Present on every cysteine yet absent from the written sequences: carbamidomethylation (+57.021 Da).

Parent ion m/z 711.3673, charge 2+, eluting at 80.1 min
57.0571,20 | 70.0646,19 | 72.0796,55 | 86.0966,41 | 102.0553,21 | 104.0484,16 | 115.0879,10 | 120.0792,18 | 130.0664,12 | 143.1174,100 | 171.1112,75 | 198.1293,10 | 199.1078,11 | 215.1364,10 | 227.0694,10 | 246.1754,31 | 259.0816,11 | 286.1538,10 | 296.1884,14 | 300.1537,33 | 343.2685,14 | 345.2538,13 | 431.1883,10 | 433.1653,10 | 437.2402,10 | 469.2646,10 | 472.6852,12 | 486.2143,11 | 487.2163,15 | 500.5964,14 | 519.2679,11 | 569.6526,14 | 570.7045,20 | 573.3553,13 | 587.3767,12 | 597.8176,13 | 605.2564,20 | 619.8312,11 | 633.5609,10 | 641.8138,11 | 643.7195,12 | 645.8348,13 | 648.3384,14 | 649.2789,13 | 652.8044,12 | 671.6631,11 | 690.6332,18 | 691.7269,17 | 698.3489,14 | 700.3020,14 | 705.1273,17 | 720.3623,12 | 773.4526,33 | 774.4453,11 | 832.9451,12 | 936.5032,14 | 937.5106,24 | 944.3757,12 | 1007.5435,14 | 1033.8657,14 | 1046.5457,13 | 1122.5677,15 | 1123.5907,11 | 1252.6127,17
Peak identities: 246.1754: y2 +VK | 345.2538: y3 +V | 587.3767: y5 +EL | 773.4526: y6 +W | 936.5032: y7 +Y | 1007.5435: y8 +A | 1122.5677: y9 +D | 171.1112: b2 +GI | 300.1537: b3 +E | 486.2143: b5 +DA | 649.2789: b6 +Y | 143.1174: a2 | 72.0796: imm. V | 86.0966: imm. L/I | 102.0553: imm. E
Likeliest peptide: GIEDAYWELVVK
Est. probability: 99%
Other contenders: -
Modified residues: none
Elemental formula: C67H100N14O20
Theoretical neutral mass: 1420.7238 Da
Error: -2.7 ppm
Bonds covered: 8 of 11
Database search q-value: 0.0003
Protein match: Uncharacterized protein (L484_001779, W9QU78)
Order not fixed by the main ion series: G1-I2, E8-L9, V11-K12

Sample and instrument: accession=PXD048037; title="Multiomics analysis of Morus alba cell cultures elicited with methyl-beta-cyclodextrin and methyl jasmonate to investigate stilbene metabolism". The sample was obtained from Morus alba. The sample: material: suspension culture cells; extract: total protein, phenol extraction, tryptic digest; time: 24 h. Enzymatic digestion was performed using trypsin. Setup: 6550 iFunnel Q-TOF LC/MS, CID.